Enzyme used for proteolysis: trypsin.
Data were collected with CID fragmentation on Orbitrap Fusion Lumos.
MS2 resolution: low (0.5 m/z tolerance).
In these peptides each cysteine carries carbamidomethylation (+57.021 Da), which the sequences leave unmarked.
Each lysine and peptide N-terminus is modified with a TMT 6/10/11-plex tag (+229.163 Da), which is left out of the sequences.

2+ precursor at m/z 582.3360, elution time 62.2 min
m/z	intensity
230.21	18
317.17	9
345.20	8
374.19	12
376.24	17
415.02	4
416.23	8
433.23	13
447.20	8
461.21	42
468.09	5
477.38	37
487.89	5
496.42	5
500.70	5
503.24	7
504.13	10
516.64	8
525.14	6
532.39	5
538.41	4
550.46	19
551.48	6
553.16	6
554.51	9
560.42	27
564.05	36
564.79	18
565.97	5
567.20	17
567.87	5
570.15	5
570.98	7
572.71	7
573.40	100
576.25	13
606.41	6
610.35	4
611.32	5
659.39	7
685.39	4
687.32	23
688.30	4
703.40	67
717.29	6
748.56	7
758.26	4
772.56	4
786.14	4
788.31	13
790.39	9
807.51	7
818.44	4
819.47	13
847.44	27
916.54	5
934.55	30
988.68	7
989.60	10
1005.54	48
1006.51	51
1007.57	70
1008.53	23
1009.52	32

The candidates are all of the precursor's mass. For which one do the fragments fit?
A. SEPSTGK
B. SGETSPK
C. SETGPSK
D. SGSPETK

The answer is D, SGSPETK. Matched fragment ions of the b and y series: 5 for A, 8 for B, 5 for C and 11 for D.

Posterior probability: 99%
Fragment annotation: precursor-H2O 2+ 573.40, y4 703.40, b3 461.21, y2 477.38, y6 847.44, b5 687.32, y1 376.24, b6 788.31, a3 433.23, b2 374.19, b1 317.17, y5 790.39, a5 659.39, y3 606.41, y4-H2O 685.39, b5 isotope 688.30